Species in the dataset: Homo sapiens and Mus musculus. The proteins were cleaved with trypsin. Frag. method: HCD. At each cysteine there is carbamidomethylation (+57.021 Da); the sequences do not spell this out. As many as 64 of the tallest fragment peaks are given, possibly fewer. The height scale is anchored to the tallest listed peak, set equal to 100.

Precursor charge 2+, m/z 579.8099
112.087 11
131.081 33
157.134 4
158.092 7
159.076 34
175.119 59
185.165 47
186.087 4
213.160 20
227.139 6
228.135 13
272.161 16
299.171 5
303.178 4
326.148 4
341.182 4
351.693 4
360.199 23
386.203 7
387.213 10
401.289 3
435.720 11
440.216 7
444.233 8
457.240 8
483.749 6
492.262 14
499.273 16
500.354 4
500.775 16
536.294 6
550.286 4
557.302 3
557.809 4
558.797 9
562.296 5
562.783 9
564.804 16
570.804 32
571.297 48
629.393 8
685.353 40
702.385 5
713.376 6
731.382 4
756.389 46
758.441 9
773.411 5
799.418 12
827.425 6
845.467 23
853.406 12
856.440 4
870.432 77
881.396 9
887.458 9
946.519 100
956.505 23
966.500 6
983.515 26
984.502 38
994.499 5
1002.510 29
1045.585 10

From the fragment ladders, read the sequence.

A neutral mass of 1157.605 Da follows from the precursor at m/z 579.8099 with charge 2+.

y series, read from the C-terminus, starting from water plus a proton (19.018):
y1 175.119: +156.101 = R
y2 303.178: +128.059 = Q
y3 360.199: +57.021 = G
y5 702.385: +342.186 = a gap consistent with R + W
y6 773.411: +71.026 = A
y7 887.458: +114.047 = N
Beyond the last y ion, up to the whole peptide (MH+): 271.15 = residues not identified by this step

b ladder (N-terminus first), start = proton (1.007):
b2 159.076: +158.069 = a gap consistent with A + S, or G + T
b3 272.161: +113.085 = L/I
b4 386.203: +114.042 = N
b5 457.240: +71.037 = A
b7 799.418: +342.178 = a gap consistent with R + W
b8 856.440: +57.022 = G
b9 984.502: +128.062 = Q
The whole peptide (MH+ - H2O) lies 156.10 above the last b ion, matching R

So far the sequence reads [158.069 Da]LNA[342.178 Da]GQR, with masses in place of the unread parts. L = Leu or Ile.

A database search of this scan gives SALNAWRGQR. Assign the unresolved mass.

SA accounts for the 158.069 gap (calc. 158.069).
WR accounts for the 342.178 gap (calc. 342.180).
Peptide mass: 1157.605 Da (calculated).

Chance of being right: 99%
Fragment ions: imm. R-NH3 (112.087), a2 (131.081), y1-NH3 (158.092), b2 (159.076), y1 (175.119), int NA (186.087), int LN (228.135), b3 (272.161), int ALN (299.171), y2 (303.178), y5++ (351.693), y3 (360.199), b4 (386.203), y6++ (387.213), y7-NH3++ (435.720), b5-NH3 (440.216), y7++ (444.233), b5 (457.240), b9-H2O++ (483.749), y8-NH3++ (492.262), y4-NH3 (499.273), y8++ (500.775), y9++ (536.294), precursor-H2O++ (570.804), precursor-NH3++ (571.297), y5-NH3 (685.353), y5 (702.385), y6-NH3 (756.389), y6 (773.411), b7 (799.418), b8 (856.440), y7-NH3 (870.432), y7 (887.458), a9 (956.505), y8-NH3 (983.515), b9 (984.502)